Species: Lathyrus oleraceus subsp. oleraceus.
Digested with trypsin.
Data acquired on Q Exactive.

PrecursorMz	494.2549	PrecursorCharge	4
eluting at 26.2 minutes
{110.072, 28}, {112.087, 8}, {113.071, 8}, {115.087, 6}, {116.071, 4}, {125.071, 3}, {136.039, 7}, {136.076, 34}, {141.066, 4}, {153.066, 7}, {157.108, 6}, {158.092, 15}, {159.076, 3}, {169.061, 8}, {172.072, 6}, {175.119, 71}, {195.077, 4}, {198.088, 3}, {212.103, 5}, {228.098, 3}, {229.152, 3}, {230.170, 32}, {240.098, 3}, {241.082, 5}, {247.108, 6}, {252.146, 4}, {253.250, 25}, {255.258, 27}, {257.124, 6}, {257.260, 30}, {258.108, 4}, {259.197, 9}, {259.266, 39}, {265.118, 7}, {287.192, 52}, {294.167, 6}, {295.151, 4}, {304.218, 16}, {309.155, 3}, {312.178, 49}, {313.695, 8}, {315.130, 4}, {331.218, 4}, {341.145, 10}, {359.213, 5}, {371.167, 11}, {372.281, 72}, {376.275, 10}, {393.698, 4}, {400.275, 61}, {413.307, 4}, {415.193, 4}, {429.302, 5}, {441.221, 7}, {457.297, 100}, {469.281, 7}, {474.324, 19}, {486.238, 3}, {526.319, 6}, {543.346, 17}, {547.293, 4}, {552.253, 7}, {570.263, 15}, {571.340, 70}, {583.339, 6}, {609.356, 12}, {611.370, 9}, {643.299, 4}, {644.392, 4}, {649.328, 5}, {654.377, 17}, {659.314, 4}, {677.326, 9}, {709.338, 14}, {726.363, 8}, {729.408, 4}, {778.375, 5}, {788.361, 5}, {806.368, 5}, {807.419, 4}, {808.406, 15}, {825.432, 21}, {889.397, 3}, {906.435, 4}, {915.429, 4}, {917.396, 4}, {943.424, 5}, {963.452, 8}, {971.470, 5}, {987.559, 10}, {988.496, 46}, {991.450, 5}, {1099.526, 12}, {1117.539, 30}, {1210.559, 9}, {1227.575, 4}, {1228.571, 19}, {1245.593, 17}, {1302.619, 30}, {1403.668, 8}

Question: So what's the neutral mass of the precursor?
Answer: Result 1972.990 Da; calc: (m/z − 1.00728) × 4.

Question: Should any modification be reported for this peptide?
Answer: The answer is yes: a TMT 6/10/11-plex tag on the N-terminus.

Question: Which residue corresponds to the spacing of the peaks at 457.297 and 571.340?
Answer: That is a gap of 114.043, so it matches asparagine (N) (residue mass 114.043).

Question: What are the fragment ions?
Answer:
- imm H, 110.072
- imm R-NH3, 112.087
- imm Y, 136.076
- internal TG-H2O, 141.066
- y1-H2O, 157.108
- y1-NH3, 158.092
- internal TG, 159.076
- internal GN, 172.072
- y1, 175.119
- whole tag, 230.170
- internal QE-H2O, 240.098
- internal QE, 258.108
- a1, 259.197
- b1, 287.192
- y2-H2O, 294.167
- y2-NH3, 295.151
- y2, 312.178
- internal GQE, 315.130
- a2, 372.281
- b2, 400.275
- internal REE, 415.193
- a3, 429.302
- y3, 441.221
- b3, 457.297
- y7-NH3²⁺, 486.238
- a4, 543.346
- y4-H2O, 552.253
- y4, 570.263
- b4, 571.340
- y10-NH3²⁺, 643.299
- b5-H2O, 654.377
- y5-NH3, 709.338
- y5, 726.363
- b6, 729.408
- y6-H2O, 807.419
- y6-NH3, 808.406
- y6, 825.432
- y7-NH3, 971.470
- y7, 988.496
- y8-H2O, 1099.526
- y8, 1117.539
- y9-NH3, 1228.571
- y9, 1245.593
- y10, 1302.619
- y11, 1403.668

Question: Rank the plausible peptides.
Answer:
  (+229.16)-GIGNTGQEYVREEHR (99%)

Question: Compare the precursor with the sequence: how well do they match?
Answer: The error is -0.7 ppm, given a calculated m/z of 494.2552.